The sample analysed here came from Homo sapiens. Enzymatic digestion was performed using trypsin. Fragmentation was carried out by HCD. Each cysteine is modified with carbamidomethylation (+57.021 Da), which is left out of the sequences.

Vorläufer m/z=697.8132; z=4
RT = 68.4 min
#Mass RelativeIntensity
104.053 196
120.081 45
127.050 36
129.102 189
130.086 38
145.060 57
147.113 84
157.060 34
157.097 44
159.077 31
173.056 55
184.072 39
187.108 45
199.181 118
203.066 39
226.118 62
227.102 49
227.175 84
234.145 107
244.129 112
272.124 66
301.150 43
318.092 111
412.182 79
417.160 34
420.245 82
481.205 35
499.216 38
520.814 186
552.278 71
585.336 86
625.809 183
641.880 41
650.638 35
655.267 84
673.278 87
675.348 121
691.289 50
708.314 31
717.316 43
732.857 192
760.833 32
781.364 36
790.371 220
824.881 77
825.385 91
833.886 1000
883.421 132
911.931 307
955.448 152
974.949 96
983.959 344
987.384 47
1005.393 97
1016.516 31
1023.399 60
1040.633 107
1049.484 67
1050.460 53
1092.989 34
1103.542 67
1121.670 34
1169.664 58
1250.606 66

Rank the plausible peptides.
N[Deamidated]GVGTSSSMGSGVSDDVFSSSRHESVSK - 99%

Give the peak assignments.
104.05 immonium M
120.08 immonium F
129.10 y1-H2O
130.09 y1-NH3
145.06 a2
147.11 y1
157.10 int GV
159.08 int GT
173.06 b2
187.11 int VS
203.07 int SD
234.15 y2
244.13 a3
272.12 b3
301.15 int GSGV
318.09 int SDD
412.18 b5-H2O
417.16 int VSDD
420.25 y4
499.22 b6-H2O
552.28 y10²⁺
625.81 y11²⁺
673.28 b8-H2O
675.35 y12²⁺
691.29 b8
732.86 y13²⁺
781.36 y14-H2O²⁺
790.37 y14²⁺
824.88 y15-H2O²⁺
825.39 y15-H2O²⁺+i
833.89 y15²⁺
883.42 y16²⁺
911.93 y17²⁺
955.45 y18²⁺
974.95 y19-H2O²⁺
983.96 y19²⁺
1005.39 b12-H2O
1016.52 y9
1023.40 b12
1049.48 y20²⁺
1092.99 y21²⁺
1103.54 y10
1250.61 y11